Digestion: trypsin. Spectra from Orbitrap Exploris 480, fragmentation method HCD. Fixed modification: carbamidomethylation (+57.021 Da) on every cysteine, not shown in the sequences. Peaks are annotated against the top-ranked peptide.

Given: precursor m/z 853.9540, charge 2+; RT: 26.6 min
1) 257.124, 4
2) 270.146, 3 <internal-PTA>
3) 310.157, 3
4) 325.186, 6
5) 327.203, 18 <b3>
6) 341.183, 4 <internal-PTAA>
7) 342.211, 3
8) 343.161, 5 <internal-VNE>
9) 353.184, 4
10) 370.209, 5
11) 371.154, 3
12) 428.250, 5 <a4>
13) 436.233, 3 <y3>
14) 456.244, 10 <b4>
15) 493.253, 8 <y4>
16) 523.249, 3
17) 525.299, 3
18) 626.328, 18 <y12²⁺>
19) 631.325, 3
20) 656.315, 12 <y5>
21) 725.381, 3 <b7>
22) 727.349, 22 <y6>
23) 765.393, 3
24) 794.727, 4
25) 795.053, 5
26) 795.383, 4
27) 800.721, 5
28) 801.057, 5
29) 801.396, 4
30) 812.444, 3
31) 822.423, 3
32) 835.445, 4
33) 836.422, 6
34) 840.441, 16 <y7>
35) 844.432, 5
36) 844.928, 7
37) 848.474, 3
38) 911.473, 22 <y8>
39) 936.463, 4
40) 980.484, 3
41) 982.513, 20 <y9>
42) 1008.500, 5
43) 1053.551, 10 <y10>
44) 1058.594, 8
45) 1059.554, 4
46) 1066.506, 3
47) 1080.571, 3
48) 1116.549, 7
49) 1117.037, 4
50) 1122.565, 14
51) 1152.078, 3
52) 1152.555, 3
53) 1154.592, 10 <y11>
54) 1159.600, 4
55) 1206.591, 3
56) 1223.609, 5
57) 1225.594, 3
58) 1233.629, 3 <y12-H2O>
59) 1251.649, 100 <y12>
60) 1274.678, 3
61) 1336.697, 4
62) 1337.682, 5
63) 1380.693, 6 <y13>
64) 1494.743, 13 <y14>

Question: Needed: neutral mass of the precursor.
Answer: Subtract 1.00728 from the m/z and multiply the result by 2: 1705.893 Da.

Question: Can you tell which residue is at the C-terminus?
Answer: Arginine (R)

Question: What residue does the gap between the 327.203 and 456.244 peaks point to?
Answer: The separation is 129.041, consistent with glutamate (E) at residue mass 129.043.

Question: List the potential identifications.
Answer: IVNEPTAAALAYGFNR [90%]

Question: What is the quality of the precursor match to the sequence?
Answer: The calculated m/z equals 853.9467; accordingly, the error equals +8.6 ppm.

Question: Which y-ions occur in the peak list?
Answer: y3, y4, y5, y6, y7, y8, y9, y10, y11, y12, y13 and y14.

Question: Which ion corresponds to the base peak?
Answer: The identity of the m/z 1251.649 peak is y12: the last 12 residues (PTAAALAYGFNR), charge 1+.

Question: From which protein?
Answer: Uncharacterized protein stkORF673 (stkORF673, P96552), residues 159 to 174 (other genes whose proteins hold it: 3).